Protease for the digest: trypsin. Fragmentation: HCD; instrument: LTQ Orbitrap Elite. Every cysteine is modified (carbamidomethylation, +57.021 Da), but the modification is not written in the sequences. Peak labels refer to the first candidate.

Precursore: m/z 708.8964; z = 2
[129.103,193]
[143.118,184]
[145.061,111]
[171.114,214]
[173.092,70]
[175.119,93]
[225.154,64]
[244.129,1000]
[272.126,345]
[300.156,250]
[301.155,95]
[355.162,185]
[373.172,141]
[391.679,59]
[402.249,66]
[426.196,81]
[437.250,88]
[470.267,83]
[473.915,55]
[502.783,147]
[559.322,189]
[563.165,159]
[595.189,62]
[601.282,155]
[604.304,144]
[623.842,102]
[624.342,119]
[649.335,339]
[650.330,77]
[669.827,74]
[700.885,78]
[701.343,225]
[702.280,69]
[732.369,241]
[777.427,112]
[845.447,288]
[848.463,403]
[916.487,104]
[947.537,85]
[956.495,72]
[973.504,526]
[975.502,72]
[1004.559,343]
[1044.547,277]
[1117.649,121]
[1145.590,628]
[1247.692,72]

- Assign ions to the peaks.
  y1 (175.12), y3 (437.25), y5 (649.34), y6 (777.43), y7 (848.46), y8 (947.54), y9 (1004.56), y9(2+) (502.78), y10 (1117.65), y10(2+) (559.32), y11(2+) (623.84), b2 (171.11), b3 (300.16), b5 (470.27), a2 (143.12), y11(2+) isotope (624.34)

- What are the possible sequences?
  AVELGVAKPDVYR
Probability: 99%

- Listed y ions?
  y1, y3, y5, y6, y7, y8, y9, y10 and y11.

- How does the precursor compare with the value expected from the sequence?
  The deviation from the calculated m/z of 708.8959 is +0.7 ppm.

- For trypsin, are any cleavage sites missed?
  There are none.